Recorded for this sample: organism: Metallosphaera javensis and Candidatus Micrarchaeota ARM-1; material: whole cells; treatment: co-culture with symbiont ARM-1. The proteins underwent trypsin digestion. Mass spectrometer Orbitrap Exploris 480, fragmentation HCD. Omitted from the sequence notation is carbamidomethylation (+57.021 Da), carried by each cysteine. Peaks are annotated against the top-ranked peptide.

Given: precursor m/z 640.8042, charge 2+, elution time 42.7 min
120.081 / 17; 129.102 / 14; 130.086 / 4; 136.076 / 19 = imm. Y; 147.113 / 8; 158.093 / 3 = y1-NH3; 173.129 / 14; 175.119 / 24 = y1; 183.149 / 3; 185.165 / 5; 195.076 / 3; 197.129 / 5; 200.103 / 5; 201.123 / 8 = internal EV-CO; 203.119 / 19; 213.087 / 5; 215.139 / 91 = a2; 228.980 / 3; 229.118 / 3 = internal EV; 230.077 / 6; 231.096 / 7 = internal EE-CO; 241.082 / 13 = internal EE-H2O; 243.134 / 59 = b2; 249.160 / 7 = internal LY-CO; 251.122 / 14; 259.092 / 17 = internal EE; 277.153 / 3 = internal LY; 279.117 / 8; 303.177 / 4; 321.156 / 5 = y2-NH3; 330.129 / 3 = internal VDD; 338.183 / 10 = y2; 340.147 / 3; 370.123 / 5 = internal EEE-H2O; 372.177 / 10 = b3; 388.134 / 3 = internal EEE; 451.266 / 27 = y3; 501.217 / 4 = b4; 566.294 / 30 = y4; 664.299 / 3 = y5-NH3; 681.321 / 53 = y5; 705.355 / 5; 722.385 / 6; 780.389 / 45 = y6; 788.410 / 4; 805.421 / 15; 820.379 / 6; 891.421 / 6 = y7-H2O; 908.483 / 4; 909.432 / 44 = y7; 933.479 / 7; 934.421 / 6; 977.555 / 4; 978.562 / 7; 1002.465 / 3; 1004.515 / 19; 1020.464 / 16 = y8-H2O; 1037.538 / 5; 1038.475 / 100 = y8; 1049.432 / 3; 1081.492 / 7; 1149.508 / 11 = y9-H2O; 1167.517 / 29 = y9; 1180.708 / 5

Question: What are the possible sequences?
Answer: LEEEVDDLYR
Confidence in the match: confident, 99%